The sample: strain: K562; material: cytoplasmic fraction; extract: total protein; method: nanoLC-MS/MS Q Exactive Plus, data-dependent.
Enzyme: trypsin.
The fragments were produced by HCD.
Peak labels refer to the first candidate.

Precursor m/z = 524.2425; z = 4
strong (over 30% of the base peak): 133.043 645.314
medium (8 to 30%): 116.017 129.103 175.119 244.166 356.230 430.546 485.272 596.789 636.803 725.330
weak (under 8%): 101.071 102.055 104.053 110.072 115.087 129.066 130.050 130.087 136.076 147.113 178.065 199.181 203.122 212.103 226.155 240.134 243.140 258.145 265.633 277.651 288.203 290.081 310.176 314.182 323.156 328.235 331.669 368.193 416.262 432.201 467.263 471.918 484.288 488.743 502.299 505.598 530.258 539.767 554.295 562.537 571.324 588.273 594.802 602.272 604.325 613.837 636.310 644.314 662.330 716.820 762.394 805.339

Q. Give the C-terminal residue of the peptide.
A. That is arginine (R).

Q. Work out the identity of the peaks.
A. 175.119 (y1 +R); 288.203 (y2 +I); 416.262 (y3 +Q); 604.325 (y5 +GM); 762.394 (y7 +GT); 539.767 (y9^2 +C[Carbamidomethyl]R); 596.789 (y10^2 +N); 430.546 (y11^3 +P); 725.330 (y12^2 +C[Carbamidomethyl]); 356.230 (b4); 485.272 (b5 +E); 243.140 (b5^2); 323.156 (b6^2 +C[Carbamidomethyl]); 805.339 (b7 +C[Carbamidomethyl]); 588.273 (y10-NH3^2); 636.310 (y11-H2O^2); 636.803 (y11-NH3^2); 716.820 (y12-NH3^2); 240.134 (b3-NH3); 467.263 (b5-H2O); 328.235 (a4); 129.066 (int GA); 212.103 (int PN); 290.081 (int EC[Carbamidomethyl]); 101.071 (imm(Q)); 102.055 (imm(E)); 104.053 (imm(M)); 133.043 (imm(C(cam)))

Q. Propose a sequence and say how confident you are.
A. KGAVEC[Carbamidomethyl]C[Carbamidomethyl]PNC[Carbamidomethyl]RGTGMQIR
Est. probability: 0.99

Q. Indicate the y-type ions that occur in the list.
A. y1, y2, y3, y5, y7, y9, y10, y11 and y12.

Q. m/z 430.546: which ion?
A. Assignment for m/z 430.546: y11^3, i.e. the last 11 residues (PNCRGTGMQIR), charge 3+.

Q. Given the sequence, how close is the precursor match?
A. Against the calculated m/z of 524.2420, the error is +1.0 ppm.